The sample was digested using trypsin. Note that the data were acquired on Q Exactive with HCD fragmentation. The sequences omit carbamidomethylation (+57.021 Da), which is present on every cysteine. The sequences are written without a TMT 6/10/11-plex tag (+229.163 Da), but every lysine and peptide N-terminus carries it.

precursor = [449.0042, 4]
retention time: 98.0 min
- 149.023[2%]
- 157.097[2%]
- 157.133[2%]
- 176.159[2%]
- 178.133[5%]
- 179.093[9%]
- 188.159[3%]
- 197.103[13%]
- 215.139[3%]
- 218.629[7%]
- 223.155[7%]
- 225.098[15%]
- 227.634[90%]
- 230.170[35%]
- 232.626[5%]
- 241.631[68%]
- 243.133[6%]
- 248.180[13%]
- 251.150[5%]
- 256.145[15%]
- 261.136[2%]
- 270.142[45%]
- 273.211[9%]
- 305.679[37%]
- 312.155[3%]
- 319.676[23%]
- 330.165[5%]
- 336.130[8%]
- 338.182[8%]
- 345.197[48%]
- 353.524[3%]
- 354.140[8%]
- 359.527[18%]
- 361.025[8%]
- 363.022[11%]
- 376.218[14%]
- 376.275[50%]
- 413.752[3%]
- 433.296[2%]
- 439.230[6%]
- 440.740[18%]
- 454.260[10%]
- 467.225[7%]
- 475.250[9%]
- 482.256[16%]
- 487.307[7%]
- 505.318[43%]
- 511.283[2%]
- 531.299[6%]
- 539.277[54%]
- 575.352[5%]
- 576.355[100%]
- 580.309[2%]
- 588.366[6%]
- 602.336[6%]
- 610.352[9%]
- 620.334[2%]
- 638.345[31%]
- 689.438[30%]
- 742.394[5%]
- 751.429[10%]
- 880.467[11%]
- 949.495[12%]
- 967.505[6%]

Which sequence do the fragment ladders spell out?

Precursor m/z 449.0042, charge 4+, neutral mass 1791.988 Da.

Start at 19.018 (water plus a proton) and follow the y series from the C-terminus:
y1 376.275: +357.257 = K(+229.16)
y2 505.318: +129.043 = E
y3 576.355: +71.037 = A
y4 689.438: +113.083 = L/I
Difference between MH+ and the last y ion: 1103.56 = an unassigned stretch

The b ladder begins at 1.007 (a proton) and is read from the N-terminus:
b1 345.197: +344.190 = D with the terminal +229.16
b2 482.256: +137.059 = H
b3 539.277: +57.021 = G
b4 638.345: +99.068 = V
b5 751.429: +113.084 = L/I
b6 880.467: +129.038 = E
b7 967.505: +87.038 = S

From b 967.505, y 689.438 and the neutral mass: 137.06 = H

The matched peptide is DHGVLESHLAEK, calculated mass 1791.988 Da. The steps do not tell L from I, so the letters chosen there are not shown by the ladders.

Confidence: very high, 99%
Identified fragments: 376.275 [y1+], 505.318 [y2+], 576.355 [y3+], 689.438 [y4+], 413.752 [y5++], 345.197 [b1+], 482.256 [b2+], 241.631 [b2++], 539.277 [b3+], 270.142 [b3++], 638.345 [b4+], 319.676 [b4++], 751.429 [b5+], 376.218 [b5++], 880.467 [b6+], 440.740 [b6++], 967.505 [b7+], 487.307 [y2-H2O+], 232.626 [b2-H2O++], 261.136 [b3-H2O++], 620.334 [b4-H2O+], 949.495 [b7-H2O+], 475.250 [b7-H2O++], 454.260 [a2+], 511.283 [a3+], 610.352 [a4+], 157.097 [GV internal], 197.103 [SH-CO internal], 215.139 [LE-CO internal], 223.155 [HL-CO internal], 225.098 [SH internal], 243.133 [LE internal], 251.150 [HL internal], 312.155 [LES-H2O internal], 330.165 [LES internal], 336.130 [ESH-H2O internal], 338.182 [SHL internal], 354.140 [ESH internal], 467.225 [LESH internal], 230.170 [tag ion]